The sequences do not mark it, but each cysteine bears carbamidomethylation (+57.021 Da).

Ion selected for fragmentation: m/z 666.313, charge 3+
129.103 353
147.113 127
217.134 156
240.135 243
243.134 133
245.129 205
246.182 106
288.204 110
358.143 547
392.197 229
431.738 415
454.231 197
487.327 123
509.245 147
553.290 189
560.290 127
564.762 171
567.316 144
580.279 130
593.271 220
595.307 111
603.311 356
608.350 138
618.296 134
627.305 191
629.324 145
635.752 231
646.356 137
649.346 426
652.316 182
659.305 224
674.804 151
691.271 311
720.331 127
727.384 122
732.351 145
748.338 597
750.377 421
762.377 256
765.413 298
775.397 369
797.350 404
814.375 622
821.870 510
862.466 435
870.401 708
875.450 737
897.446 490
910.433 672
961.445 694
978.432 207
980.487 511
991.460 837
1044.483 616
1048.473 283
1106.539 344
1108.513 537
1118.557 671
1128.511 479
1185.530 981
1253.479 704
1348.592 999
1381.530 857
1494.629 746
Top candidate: KEPFFYGHDNCDQLVK
Confidence: 0.99
Elemental formula: C90H129N23O27S
Matched intensity: 32%
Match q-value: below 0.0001
Protein's organism: Toxoplasma gondii
Neutral mass: 1995.917 Da
Peak labels:
129.103 → y1-H2O
147.113 → y1
240.135 → b2-H2O
246.182 → y2
392.197 → internal PFF
487.327 → y4
564.762 → y9^2
593.271 → y10^2
649.346 → b5
674.804 → y11^2
748.338 → y12^2
762.377 → y6
821.870 → y13^2
870.401 → y14^2
991.460 → y8
1128.511 → y9
1185.530 → y10
1348.592 → y11

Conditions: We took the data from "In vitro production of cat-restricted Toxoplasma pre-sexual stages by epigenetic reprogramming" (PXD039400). Organisms in this study: Homo sapiens and Toxoplasma gondii RH. Experimental condition: strain: RH AP2XII-1 mAID / AP2XI-2 mAID; material: infected human foreskin fibroblast cells; genotype: AP2XII-1 and AP2XI-2 conditional double knockdown (auxin-inducible degron); treatment: indole-3-acetic acid (AP2 depletion); time: 48 h; medium: DMEM with 10% fetal bovine serum. The proteins had been digested by trypsin. Measured on Q Exactive HF.